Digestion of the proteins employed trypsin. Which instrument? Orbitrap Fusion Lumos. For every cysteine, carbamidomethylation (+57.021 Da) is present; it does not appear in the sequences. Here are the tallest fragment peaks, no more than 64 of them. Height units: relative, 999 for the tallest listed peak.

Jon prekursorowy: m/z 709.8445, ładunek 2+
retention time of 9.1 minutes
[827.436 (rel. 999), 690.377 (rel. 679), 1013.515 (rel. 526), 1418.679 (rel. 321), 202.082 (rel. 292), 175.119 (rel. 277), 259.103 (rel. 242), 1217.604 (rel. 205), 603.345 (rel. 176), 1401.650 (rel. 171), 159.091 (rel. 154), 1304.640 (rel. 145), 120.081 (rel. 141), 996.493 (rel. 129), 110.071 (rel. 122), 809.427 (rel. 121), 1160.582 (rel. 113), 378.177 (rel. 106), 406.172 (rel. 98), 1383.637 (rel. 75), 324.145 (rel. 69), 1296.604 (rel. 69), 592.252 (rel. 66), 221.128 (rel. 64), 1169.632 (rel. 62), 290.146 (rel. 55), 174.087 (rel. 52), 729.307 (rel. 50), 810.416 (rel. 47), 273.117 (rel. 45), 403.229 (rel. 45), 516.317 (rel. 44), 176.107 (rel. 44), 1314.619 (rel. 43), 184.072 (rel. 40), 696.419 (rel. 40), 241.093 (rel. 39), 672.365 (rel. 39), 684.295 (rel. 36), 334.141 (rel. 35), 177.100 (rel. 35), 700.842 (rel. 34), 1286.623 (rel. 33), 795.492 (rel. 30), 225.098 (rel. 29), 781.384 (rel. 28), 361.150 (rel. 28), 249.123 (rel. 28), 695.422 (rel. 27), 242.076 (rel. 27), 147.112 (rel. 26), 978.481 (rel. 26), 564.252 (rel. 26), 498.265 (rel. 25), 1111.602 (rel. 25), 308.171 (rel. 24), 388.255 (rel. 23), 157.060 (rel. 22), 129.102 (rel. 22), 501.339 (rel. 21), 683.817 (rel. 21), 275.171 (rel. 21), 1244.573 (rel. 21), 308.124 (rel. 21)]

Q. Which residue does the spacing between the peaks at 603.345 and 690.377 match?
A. The two peaks differ by 87.032; this matches serine (S), residue mass 87.032.

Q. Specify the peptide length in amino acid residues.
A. Residue count: 12.

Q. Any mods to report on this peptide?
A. Negative.

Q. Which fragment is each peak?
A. 175.119 y1, 290.146 y2, 403.229 y3, 516.317 y4, 603.345 y5, 690.377 y6, 827.436 y7, 1013.515 y8, 1160.582 y9, 1217.604 y10, 1304.640 y11, 202.082 b2, 259.103 b3, 406.172 b4, 592.252 b5, 729.307 b6, 1244.573 b11, 273.117 y2-NH3, 672.365 y6-H2O, 809.427 y7-H2O, 810.416 y7-NH3, 996.493 y8-NH3, 1286.623 y11-H2O, 184.072 b2-H2O, 241.093 b3-H2O, 242.076 b3-NH3, 174.087 a2, 378.177 a4, 564.252 a5, 700.842 precursor-H2O++, 1418.679 precursor, 225.098 internal HS, 324.145 internal WH, 110.071 imm(H), 120.081 imm(F), 159.091 imm(W)

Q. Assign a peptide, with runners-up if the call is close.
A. NSGFWHSSLIDR
Confidence in the match: confident